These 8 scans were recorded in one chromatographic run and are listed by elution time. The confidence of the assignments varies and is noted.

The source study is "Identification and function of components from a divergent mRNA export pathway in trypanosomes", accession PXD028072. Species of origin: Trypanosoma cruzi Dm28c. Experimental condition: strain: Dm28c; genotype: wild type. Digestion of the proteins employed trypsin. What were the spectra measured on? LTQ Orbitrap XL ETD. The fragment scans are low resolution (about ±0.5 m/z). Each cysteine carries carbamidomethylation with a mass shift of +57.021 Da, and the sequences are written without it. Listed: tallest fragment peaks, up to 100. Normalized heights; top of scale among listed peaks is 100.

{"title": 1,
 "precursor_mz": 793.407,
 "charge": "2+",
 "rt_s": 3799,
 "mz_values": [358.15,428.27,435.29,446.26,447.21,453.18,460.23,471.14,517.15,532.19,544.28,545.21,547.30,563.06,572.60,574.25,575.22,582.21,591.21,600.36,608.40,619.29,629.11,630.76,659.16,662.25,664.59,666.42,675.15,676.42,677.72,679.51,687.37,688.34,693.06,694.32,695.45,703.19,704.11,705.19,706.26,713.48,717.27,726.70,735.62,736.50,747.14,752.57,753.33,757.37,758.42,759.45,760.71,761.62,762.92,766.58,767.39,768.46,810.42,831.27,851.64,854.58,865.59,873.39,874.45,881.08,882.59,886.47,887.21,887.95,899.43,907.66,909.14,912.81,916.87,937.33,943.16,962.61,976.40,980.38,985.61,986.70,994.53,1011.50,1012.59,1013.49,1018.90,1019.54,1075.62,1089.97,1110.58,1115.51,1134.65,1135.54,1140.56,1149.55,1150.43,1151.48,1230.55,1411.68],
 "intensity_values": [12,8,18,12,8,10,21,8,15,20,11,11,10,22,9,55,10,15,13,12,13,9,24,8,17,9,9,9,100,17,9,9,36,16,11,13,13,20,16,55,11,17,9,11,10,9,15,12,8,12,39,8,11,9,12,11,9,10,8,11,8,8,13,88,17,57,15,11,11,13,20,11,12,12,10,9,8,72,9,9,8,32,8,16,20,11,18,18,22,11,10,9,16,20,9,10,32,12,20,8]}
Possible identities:
#1 EILDEIDALNN[Deamidated]GIR, high, 90%
Modifications: deamidation on N11; Monoisotopic mass: 1584.7995 Da; Neutral mass: 1584.799 Da; Order not shown by the fragments: E1-L3, N11-I13
Fragment ions:
m/z 453.18: b4-H2O
m/z 460.23: y4
m/z 471.14: b4
m/z 574.25: y5
m/z 575.22: y5 M+1
m/z 582.21: b5-H2O
m/z 600.36: b5
m/z 687.37: y6
m/z 688.34: y6 M+1
m/z 713.48: b6
m/z 758.42: y7
m/z 759.45: y7 M+1
m/z 810.42: b7-H2O
m/z 873.39: y8
m/z 874.45: y8 M+1
m/z 899.43: b8
m/z 986.70: y9
m/z 994.53: b9-H2O
m/z 1012.59: b9
m/z 1013.49: b9 M+1
m/z 1115.51: y10
m/z 1230.55: y11
m/z 1411.68: b13

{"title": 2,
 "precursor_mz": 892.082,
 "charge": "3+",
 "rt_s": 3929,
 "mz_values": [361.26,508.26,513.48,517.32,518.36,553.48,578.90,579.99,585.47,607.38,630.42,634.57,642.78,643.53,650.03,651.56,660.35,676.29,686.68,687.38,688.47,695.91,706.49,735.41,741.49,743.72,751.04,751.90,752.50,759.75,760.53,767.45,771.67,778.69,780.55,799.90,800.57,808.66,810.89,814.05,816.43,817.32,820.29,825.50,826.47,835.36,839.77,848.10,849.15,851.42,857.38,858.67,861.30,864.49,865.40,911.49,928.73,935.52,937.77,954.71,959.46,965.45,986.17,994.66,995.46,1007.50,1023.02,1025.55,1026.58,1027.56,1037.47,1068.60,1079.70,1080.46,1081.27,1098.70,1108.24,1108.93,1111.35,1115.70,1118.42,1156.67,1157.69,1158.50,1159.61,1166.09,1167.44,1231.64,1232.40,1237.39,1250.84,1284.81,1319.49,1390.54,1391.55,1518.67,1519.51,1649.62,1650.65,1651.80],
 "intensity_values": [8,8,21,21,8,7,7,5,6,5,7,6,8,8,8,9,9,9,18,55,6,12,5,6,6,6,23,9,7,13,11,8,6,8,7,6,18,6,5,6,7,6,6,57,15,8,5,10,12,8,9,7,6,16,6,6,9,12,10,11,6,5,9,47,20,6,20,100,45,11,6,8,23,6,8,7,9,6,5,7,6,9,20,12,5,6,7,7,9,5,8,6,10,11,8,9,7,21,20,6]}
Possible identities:
#1 CN[Ammonia-loss]YSCVTLHNSAQMPQLGLGVWR, low, 60%
#2 CNYSCVTLHN[Ammonia-loss]SAQMPQLGLGVWR, very low, 5%
The site of the modification is ambiguous.
Neutral mass: 2673.224 Da
Fragment ions under the best match:
m/z 361.26: y2
m/z 508.26: b4
m/z 513.48: y9++
m/z 517.32: y4
m/z 518.36: y4 M+1
m/z 578.90: y10++
m/z 630.42: y5
m/z 642.78: y11++
m/z 660.35: b11++
m/z 687.38: y6
m/z 688.47: y6 M+1
m/z 695.91: b12++
m/z 759.75: b13++
m/z 825.50: b14++
m/z 911.49: y8-NH3
m/z 937.77: b16++
m/z 954.71: y17++
m/z 994.66: b17++
m/z 1023.02: b18++
m/z 1025.55: y9
m/z 1026.58: y9 M+1
m/z 1079.70: b19++
m/z 1108.24: b20++
m/z 1118.42: b9
m/z 1156.67: y10
m/z 1157.69: b21++
m/z 1232.40: b10
m/z 1284.81: y11
m/z 1319.49: b11
m/z 1390.54: b12
m/z 1391.55: b12 M+1
m/z 1518.67: b13
m/z 1519.51: b13 M+1
m/z 1649.62: b14
m/z 1650.65: b14 M+1

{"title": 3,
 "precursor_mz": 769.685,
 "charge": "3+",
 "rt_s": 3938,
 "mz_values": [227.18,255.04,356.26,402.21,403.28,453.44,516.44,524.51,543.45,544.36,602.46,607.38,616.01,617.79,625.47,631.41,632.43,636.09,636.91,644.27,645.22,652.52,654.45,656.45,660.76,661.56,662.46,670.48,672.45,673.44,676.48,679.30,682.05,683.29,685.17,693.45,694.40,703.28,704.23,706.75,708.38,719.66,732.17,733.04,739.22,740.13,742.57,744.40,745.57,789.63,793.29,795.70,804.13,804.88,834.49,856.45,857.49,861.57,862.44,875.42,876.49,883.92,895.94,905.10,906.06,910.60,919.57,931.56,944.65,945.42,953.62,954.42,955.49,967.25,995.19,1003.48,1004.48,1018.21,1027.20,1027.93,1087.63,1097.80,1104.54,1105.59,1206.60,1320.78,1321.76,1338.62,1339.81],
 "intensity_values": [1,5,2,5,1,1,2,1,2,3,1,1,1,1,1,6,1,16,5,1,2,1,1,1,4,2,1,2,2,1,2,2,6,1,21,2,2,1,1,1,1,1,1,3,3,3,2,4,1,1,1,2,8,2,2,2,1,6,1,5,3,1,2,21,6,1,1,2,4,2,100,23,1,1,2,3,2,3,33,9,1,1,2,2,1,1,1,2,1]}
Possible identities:
#1 [Delta:H(2)C(2)]-LDFPSDEDCDRCVEALLAR, high, 85%
Modifications: an acetaldehyde adduct on the N-terminus; Monoisotopic mass: 2306.0307 Da; Neutral mass: 2306.033 Da; Order not shown by the fragments: L1-D2, C9-V13, E14-R19
Fragment ions:
m/z 255.04: b2
m/z 402.21: b3
m/z 403.28: b3 M+1
m/z 636.09: y16+++
m/z 672.45: y6
m/z 682.05: y11++
m/z 685.17: y17+++
m/z 739.22: y12++
m/z 804.13: y13++
m/z 861.57: y14++
m/z 895.94: y15-H2O++
m/z 905.10: y15++
m/z 953.62: y16++
m/z 1027.20: y17++

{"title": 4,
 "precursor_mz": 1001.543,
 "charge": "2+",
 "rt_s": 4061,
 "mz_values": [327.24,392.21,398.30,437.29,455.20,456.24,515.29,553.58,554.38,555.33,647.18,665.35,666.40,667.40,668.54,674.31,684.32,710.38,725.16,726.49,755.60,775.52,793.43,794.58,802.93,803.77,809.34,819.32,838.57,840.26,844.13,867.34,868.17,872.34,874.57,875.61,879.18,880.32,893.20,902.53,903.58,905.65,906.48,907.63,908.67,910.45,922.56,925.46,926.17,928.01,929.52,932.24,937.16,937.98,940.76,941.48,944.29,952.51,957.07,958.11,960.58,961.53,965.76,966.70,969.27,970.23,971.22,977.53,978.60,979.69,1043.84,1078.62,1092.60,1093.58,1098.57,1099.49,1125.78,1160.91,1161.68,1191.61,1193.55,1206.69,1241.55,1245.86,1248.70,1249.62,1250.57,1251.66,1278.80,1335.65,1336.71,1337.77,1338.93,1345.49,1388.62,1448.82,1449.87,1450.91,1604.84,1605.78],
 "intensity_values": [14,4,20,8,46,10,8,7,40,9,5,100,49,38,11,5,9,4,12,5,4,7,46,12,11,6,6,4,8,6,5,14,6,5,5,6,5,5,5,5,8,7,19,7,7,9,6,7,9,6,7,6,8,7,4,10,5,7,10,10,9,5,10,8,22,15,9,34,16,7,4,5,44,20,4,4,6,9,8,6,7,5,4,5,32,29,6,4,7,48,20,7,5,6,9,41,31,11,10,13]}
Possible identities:
#1 [Formyl]-GIAGAGVLSGVDALKPMYVR, high, 90%
Modifications: formylation on the N-terminus; Monoisotopic mass: 2001.0717 Da; Neutral mass: 2001.071 Da; Order not shown by the fragments: G1-I2, A3-G4, G10-V11, P16-R20
Fragment ions:
m/z 327.24: b4
m/z 398.30: b5
m/z 455.20: b6
m/z 456.24: b6 M+1
m/z 554.38: b7
m/z 555.33: b7 M+1
m/z 665.35: y5
m/z 666.40: y5 M+1
m/z 725.16: y13++
m/z 726.49: a9
m/z 775.52: y6-H2O
m/z 793.43: y6
m/z 794.58: y6 M+1
m/z 802.93: y15++
m/z 838.57: y16++
m/z 902.53: y18++
m/z 906.48: y7
m/z 907.63: y7 M+1
m/z 910.45: b11
m/z 960.58: y8-NH3
m/z 961.53: y8-NH3 M+1
m/z 977.53: y8
m/z 978.60: y8 M+1
m/z 1078.62: b13-H2O
m/z 1092.60: y9
m/z 1093.58: y9 M+1
m/z 1248.70: y11
m/z 1249.62: y11 M+1
m/z 1335.65: y12
m/z 1336.71: y12 M+1
m/z 1337.77: b15
m/z 1338.93: b15 M+1
m/z 1448.82: y13
m/z 1449.87: y13 M+1
m/z 1604.84: y15

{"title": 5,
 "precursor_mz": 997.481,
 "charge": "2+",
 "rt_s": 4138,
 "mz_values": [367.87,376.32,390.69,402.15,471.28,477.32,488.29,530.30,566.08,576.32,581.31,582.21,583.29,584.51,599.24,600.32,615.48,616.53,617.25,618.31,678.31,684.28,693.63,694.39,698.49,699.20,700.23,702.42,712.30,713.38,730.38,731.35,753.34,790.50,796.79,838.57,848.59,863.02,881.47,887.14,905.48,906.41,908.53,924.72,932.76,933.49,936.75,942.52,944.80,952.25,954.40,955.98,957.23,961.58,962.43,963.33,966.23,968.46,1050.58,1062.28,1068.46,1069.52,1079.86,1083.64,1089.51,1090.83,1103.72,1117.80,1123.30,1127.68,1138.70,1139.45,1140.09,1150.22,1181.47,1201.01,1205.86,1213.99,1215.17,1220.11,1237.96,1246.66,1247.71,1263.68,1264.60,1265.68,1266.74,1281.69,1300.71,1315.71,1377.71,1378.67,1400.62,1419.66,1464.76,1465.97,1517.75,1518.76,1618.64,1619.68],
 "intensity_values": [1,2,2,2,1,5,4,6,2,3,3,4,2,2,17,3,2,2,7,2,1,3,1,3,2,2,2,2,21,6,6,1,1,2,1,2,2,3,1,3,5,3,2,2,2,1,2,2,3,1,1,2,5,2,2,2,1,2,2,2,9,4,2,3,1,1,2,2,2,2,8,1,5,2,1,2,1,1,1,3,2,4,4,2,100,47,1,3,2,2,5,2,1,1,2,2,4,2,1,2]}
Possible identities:
#1 [Acetyl]-LMDQSLPVYDDVVTGSGR, high, 85%
Modifications: acetylation on the N-terminus; Monoisotopic mass: 1992.9463 Da; Neutral mass: 1992.947 Da; Order not shown by the fragments: L1-D3, P7-V8, D10-V12, G15-R18
Fragment ions:
m/z 376.32: y4
m/z 402.15: b3
m/z 477.32: y5
m/z 530.30: b4
m/z 576.32: y6
m/z 599.24: b5-H2O
m/z 617.25: b5
m/z 618.31: b5 M+1
m/z 712.30: b6-H2O
m/z 730.38: b6
m/z 731.35: b6 M+1
m/z 905.48: y9
m/z 906.41: y9 M+1
m/z 1050.58: y10-H2O
m/z 1068.46: y10
m/z 1069.52: y10 M+1
m/z 1246.66: y12-H2O
m/z 1247.71: y12-H2O M+1
m/z 1264.60: y12
m/z 1265.68: y12 M+1
m/z 1377.71: y13
m/z 1378.67: y13 M+1
m/z 1464.76: y14
m/z 1517.75: b13
m/z 1518.76: b13 M+1

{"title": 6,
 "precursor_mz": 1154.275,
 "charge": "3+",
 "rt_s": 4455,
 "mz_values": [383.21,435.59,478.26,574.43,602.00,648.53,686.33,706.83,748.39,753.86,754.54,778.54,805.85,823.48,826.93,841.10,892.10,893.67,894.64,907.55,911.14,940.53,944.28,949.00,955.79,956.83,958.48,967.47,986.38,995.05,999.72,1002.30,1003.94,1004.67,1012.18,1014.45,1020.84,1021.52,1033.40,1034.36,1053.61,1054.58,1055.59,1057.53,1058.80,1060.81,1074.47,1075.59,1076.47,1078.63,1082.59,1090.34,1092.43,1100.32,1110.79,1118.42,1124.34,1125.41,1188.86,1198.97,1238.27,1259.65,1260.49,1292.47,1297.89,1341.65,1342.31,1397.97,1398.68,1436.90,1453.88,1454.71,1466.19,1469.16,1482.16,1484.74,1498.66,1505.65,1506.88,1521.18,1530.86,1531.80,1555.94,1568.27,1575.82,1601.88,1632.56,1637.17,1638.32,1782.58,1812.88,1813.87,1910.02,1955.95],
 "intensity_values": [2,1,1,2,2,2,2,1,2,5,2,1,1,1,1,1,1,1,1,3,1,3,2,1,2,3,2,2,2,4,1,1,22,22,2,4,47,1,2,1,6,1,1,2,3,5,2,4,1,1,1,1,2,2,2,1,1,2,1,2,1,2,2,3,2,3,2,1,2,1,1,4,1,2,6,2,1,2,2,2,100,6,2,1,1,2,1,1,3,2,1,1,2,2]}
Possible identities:
#1 SVTLPPAIVWM[Oxidation]ELPPPPLPIGYPDDN[Deamidated]EVMKK, moderate, 75%
#2 SVTLPPAIVWM[Oxidation]ELPPPPLPIGYPDDNEVMKK as its M+1 isotope, very low, 15%
Either deamidation, or the instrument picked a heavier isotope.
Neutral mass: 3459.803 Da
Fragment ions under the best match:
m/z 383.21: b4-H2O
m/z 753.86: y13++
m/z 907.55: y16++
m/z 1004.67: y18++
m/z 1020.84: y27+++
m/z 1058.80: y28+++
m/z 1292.47: y22++
m/z 1341.65: y23++
m/z 1482.16: y26++
m/z 1530.86: y27++
m/z 1638.32: y29++

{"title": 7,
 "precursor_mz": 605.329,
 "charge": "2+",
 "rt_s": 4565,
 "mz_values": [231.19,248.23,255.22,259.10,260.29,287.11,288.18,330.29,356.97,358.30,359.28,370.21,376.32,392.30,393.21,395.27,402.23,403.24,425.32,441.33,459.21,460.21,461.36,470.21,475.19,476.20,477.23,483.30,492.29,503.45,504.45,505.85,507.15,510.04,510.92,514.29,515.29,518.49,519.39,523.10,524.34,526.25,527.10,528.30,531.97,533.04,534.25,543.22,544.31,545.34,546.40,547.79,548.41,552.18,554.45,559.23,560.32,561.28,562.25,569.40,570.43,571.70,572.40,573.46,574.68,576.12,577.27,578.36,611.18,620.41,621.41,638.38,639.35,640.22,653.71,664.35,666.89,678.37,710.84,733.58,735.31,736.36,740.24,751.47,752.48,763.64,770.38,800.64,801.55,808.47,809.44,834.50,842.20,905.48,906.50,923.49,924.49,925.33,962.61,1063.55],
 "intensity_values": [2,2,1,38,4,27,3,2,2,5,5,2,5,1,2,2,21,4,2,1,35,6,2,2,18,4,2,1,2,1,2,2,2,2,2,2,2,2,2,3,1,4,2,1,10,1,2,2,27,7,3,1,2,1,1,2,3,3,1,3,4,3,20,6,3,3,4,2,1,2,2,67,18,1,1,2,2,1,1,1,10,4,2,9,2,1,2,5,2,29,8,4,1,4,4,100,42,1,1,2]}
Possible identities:
#1 [Delta:H(2)C(2)]-FLDGIYVQTK, high, 90%
Modifications: an acetaldehyde adduct on the N-terminus; Monoisotopic mass: 1208.6441 Da; Neutral mass: 1208.643 Da; Order not shown by the fragments: F1-L2, T9-K10
Fragment ions:
m/z 248.23: y2
m/z 259.10: a2
m/z 287.11: b2
m/z 358.30: y3-H2O
m/z 402.23: b3
m/z 403.24: b3 M+1
m/z 459.21: b4
m/z 460.21: b4 M+1
m/z 475.19: y4
m/z 476.20: y4 M+1
m/z 544.31: a5
m/z 572.40: b5
m/z 573.46: b5 M+1
m/z 621.41: y5-NH3
m/z 638.38: y5
m/z 639.35: y5 M+1
m/z 735.31: b6
m/z 736.36: b6 M+1
m/z 751.47: y6
m/z 752.48: y6 M+1
m/z 808.47: y7
m/z 809.44: y7 M+1
m/z 834.50: b7
m/z 905.48: y8-H2O
m/z 923.49: y8
m/z 924.49: y8 M+1

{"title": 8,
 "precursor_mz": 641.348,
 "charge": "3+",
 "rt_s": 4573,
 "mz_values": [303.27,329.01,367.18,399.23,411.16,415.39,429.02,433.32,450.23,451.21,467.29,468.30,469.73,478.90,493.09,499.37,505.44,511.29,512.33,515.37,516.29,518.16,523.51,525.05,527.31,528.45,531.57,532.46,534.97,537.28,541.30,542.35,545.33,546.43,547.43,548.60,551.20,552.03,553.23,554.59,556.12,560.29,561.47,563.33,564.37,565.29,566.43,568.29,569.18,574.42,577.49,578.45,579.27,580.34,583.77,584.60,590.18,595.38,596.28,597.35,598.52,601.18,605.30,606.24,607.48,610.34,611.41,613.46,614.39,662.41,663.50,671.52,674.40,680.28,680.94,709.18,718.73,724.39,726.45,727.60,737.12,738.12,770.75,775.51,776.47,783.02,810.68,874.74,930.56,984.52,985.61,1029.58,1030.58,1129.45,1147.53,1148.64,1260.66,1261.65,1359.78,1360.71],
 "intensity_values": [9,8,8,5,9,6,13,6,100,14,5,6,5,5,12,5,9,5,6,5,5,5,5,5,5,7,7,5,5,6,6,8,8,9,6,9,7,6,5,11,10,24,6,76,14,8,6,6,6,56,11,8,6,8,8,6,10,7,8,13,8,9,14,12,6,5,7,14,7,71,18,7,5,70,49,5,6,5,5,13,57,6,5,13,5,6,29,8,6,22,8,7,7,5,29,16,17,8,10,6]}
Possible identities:
#1 [Delta:H(2)C(2)]-DLKELTEEYLVLFQR, moderate, 65%
Neutral mass: 1921.022 Da
Fragment ions:
m/z 303.27: y2
m/z 450.23: y3
m/z 451.21: y3 M+1
m/z 493.09: b8++
m/z 512.33: b4
m/z 545.33: y4-H2O
m/z 563.33: y4
m/z 564.37: y4 M+1
m/z 574.42: b9++
m/z 597.35: a5
m/z 662.41: y5
m/z 663.50: y5 M+1
m/z 680.28: b11++
m/z 726.45: b6
m/z 737.12: b12++
m/z 775.51: y6
m/z 776.47: y6 M+1
m/z 810.68: b13++
m/z 984.52: b8
m/z 985.61: b8 M+1
m/z 1147.53: b9
m/z 1148.64: b9 M+1
m/z 1260.66: b10
m/z 1261.65: b10 M+1
m/z 1359.78: b11
m/z 1360.71: b11 M+1